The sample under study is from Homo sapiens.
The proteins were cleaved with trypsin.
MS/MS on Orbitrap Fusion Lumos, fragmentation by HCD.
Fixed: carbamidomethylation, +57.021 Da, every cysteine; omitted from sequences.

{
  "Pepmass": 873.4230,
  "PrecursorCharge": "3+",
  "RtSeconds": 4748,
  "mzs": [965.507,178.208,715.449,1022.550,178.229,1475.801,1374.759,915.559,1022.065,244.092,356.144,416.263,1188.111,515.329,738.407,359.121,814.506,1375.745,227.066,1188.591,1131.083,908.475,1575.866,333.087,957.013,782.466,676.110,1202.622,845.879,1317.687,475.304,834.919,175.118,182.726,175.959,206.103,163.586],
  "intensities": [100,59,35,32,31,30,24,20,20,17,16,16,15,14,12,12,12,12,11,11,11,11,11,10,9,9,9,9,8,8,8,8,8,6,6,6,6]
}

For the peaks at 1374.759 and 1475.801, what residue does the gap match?
Gap: 101.042 | Match: threonine (T) | Residue mass: 101.048

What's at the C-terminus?
Arginine [R].

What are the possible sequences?
DQDGCLPEEVTGCK[GG]TVSLVLQR
How sure: firm, 99%

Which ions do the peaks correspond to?
175.118	y1
227.066	b2-NH3
244.092	b2
333.087	int. DGC
356.144	int. PEE
359.121	b3
416.263	y3
515.329	y4
715.449	y6
738.407	y12++
814.506	y7
908.475	y15-NH3++
915.559	y8
965.507	y16++
1022.065	y17++
1188.111	y20++
1374.759	y11
1475.801	y12

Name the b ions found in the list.
b2 and b3.